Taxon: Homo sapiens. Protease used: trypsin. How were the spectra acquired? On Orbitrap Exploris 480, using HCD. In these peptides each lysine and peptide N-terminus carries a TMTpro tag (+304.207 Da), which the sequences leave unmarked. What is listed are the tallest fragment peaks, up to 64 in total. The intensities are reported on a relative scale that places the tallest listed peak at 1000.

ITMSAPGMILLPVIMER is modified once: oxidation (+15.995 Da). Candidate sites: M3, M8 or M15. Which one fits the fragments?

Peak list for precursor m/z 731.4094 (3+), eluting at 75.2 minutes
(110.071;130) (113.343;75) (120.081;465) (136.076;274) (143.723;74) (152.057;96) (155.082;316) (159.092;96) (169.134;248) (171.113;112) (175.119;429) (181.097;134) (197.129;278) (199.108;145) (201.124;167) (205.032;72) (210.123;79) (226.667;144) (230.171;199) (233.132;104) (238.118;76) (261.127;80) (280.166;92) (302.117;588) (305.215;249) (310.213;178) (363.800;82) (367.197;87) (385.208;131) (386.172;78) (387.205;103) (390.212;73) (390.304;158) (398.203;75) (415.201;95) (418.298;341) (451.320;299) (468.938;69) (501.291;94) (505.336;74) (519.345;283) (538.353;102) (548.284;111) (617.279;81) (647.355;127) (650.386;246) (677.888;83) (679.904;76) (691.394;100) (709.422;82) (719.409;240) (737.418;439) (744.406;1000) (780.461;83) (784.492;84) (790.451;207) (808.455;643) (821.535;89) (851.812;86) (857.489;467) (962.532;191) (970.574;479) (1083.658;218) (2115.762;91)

b3 at 650.386, b4 at 737.418 and b5 at 808.455 will fit M8 but will not fit M3. M8 accounts for y6 at 744.406, y7 at 857.489 and y8 at 970.574, which M15 cannot do. The modification resides on M8; written in full, ITMSAPGM[Oxidation]ILLPVIMER.

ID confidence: confident, 99%
Assignments: 175.119 [y1], 548.284 [y4], 647.355 [y5], 744.406 [y6], 857.489 [y7], 970.574 [y8], 1083.658 [y9], 418.298 [b1], 519.345 [b2], 650.386 [b3], 737.418 [b4], 808.455 [b5], 962.532 [b7], 719.409 [b4-H2O], 790.451 [b5-H2O], 390.304 [a1], 709.422 [a4], 780.461 [a5], 155.082 [internal PG], 169.134 [internal PV-CO], 197.129 [internal PV], 233.132 [internal M[Oxidation]I-CO], 261.127 [internal M[Oxidation]I], 302.117 [internal PGM[Oxidation]], 310.213 [internal LPV], 415.201 [internal PGM[Oxidation]I], 305.215 [tag ion]